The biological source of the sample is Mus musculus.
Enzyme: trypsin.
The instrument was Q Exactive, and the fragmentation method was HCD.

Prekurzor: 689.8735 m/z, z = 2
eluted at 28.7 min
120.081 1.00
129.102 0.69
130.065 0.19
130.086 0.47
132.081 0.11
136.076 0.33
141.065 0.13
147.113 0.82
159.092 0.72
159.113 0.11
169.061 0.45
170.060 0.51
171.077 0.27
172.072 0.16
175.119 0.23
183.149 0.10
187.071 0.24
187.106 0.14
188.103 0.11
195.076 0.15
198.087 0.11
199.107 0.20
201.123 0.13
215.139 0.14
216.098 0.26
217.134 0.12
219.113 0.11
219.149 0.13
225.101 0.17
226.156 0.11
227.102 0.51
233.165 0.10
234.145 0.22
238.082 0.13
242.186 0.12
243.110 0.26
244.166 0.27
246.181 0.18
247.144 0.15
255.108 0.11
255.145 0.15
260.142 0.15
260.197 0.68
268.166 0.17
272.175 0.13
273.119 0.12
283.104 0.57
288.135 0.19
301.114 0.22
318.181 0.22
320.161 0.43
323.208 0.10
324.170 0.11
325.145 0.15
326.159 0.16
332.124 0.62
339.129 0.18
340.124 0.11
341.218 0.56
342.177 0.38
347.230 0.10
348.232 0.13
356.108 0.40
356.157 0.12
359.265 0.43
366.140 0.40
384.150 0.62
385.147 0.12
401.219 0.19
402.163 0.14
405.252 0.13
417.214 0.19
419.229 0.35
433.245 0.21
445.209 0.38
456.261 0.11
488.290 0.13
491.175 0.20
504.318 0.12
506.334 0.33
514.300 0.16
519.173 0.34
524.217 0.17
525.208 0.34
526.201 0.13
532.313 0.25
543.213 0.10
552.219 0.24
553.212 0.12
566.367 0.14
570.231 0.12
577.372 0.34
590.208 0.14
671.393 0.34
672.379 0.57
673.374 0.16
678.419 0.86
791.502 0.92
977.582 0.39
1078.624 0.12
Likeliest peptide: EGNTWLTAFVLK
Reliability: confident
Could also be: none
Modifications: none; Formula: C65H99N15O18; Precursor mass error: +2.3 ppm; Matched intensity: 44%; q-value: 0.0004; Observed mass: 1377.732 Da; Order not fixed by the main ion series: E1-G2
Assigned peaks: Imm-F = 120.08; y1-H2O+ = 129.10; y1-NH3+ = 130.09; y1+ = 147.11; Imm-W = 159.09; b2-H2O+ = 169.06; b2+ = 187.07; y2-H2O+ = 242.19; y2+ = 260.20; a3+ = 273.12; b3-H2O+ = 283.10; b3+ = 301.11; AFV internal = 318.18; TAF internal = 320.16; y3+ = 359.27; b4-H2O+ = 384.15; TWL internal = 401.22; b4+ = 402.16; TAFV internal = 419.23; LTAF internal = 433.25; y4+ = 506.33; b5-H2O+ = 570.23; y5+ = 577.37; y6+ = 678.42; y7+ = 791.50; y8+ = 977.58; y9+ = 1078.62